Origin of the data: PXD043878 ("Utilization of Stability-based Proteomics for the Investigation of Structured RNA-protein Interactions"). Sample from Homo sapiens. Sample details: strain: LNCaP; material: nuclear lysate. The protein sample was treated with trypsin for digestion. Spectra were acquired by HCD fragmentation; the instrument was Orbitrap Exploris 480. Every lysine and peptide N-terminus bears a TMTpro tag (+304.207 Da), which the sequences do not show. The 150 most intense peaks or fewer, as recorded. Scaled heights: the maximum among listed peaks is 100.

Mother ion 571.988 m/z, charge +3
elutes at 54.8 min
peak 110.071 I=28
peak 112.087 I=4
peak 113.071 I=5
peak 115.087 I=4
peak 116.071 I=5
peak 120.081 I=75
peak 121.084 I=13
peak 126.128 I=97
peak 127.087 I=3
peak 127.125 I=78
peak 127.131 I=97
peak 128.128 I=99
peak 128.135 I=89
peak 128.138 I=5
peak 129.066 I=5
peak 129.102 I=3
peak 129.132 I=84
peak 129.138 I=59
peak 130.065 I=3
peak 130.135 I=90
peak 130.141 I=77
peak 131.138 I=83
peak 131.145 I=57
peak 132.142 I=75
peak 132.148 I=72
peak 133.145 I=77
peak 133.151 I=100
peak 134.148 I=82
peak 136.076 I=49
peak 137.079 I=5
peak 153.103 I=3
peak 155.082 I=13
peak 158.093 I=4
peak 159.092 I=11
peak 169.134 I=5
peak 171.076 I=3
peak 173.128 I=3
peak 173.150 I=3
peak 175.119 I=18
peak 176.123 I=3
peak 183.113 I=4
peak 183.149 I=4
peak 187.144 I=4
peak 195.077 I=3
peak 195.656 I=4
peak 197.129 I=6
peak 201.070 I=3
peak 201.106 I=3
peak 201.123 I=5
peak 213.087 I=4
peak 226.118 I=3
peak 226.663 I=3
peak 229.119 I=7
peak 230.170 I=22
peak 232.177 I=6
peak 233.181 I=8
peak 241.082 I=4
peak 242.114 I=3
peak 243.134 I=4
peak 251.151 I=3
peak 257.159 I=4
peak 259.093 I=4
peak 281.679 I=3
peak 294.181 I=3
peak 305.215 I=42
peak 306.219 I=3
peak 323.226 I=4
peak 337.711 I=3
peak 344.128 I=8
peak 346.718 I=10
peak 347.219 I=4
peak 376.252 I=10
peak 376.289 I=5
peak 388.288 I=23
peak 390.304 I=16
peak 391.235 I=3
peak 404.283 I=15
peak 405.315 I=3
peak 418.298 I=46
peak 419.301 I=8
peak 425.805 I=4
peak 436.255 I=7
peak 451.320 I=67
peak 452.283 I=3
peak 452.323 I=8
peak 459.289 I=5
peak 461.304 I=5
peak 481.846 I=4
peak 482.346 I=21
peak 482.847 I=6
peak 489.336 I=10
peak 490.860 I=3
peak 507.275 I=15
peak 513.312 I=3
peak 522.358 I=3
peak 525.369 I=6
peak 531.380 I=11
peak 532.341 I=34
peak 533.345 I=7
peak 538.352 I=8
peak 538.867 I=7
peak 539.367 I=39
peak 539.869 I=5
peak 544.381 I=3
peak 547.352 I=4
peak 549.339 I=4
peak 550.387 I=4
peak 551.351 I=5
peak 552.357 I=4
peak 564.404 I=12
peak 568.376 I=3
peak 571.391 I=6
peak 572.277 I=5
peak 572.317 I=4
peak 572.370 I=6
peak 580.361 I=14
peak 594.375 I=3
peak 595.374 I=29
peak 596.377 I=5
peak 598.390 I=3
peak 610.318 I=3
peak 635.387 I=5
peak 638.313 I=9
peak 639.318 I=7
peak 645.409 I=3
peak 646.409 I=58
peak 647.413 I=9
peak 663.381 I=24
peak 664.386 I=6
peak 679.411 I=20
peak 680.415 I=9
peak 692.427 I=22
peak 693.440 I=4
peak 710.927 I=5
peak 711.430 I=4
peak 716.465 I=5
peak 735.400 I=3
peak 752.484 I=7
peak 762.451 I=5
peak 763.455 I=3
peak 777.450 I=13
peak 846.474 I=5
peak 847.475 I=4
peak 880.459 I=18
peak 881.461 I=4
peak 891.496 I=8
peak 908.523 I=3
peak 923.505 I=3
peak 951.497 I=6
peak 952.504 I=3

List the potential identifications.
  ILDMCAAPGSK, probability 99%

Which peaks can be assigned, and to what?
126.128 reporter; 127.125 reporter; 127.131 reporter; 128.128 reporter; 128.135 reporter; 128.138 reporter; 129.132 reporter; 129.138 reporter; 130.135 reporter; 130.141 reporter; 131.138 reporter; 131.145 reporter; 132.142 reporter; 132.148 reporter; 133.145 reporter; 133.151 reporter; 134.148 reporter; 226.118 int. APG; 242.114 int. PGS; 305.215 whole tag; 306.219 whole tag isotope; 337.711 y4-H2O 2+; 346.718 y4 2+; 347.219 y4 2+ isotope; 390.304 a1; 418.298 b1; 419.301 b1 isotope; 451.320 y1; 452.323 y1 isotope; 531.380 b2; 538.352 y2; 595.374 y3; 596.377 y3 isotope; 646.409 b3; 647.413 b3 isotope; 692.427 y4; 777.450 b4; 880.459 b5; 881.461 b5 isotope; 923.505 a6; 951.497 b6; 952.504 b6 isotope

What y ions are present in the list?
y1, y2, y3 and y4.

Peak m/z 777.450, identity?
For m/z 777.450, the assignment is b4: the first 4 residues (ILDM), charge 1+.